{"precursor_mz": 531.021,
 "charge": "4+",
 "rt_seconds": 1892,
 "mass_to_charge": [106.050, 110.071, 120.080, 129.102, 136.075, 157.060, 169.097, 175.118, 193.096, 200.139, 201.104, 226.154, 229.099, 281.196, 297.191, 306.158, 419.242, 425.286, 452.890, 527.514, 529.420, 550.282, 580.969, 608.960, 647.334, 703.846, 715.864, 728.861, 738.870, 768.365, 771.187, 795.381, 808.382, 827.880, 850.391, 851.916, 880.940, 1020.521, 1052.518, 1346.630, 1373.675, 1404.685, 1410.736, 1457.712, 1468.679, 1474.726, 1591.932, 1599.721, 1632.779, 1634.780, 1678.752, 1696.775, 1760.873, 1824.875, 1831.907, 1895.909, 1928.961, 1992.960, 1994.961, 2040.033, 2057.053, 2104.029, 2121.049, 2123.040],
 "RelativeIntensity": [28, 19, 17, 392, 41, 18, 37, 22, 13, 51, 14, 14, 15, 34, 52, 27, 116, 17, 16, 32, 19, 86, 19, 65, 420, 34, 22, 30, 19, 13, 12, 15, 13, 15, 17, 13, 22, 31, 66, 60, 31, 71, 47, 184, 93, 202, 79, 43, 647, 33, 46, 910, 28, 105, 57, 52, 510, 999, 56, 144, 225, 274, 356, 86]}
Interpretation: KPAKPMSQM[Oxidation]RMATPMLMR - low, 45%; else KPAKPMSQMRM[Oxidation]ATPMLMR - low, 45%; else KPAKPM[Oxidation]SQMRMATPMLMR - very low, 5%
The peaks do not settle the modification site.
Neutral mass: 2120.055 Da
Peak identities under the best match:
ion	m/z
y17	1992.960
y14	1696.775
y14-CH4SO	1632.779
y17-CH4SO	1928.961
y5	647.334
parent	2121.049
b13	1474.726
b13-NH3	1457.712
y3	419.242
y15	1824.875
y12	1468.679
y4	550.282
y12-CH4SO	1404.685
y15(3+)	608.960
y16-CH4SO	1831.907
y16	1895.909
b3	297.191
internal AK	200.139
b13-CH4SO	1410.736
y14-H2O	1678.752
y13	1599.721
internal PA	169.097
b12	1373.675
b13-H2O(2+)	728.861
y15-CH4SO	1760.873
y2	306.158
y1	175.118
b4	425.286
internal PM	229.099
internal PM-CO	201.104
b2	226.154
b15(2+)	851.916

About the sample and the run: The analysed material came from Bos taurus. The peptides were analyzed without enzymatic digestion.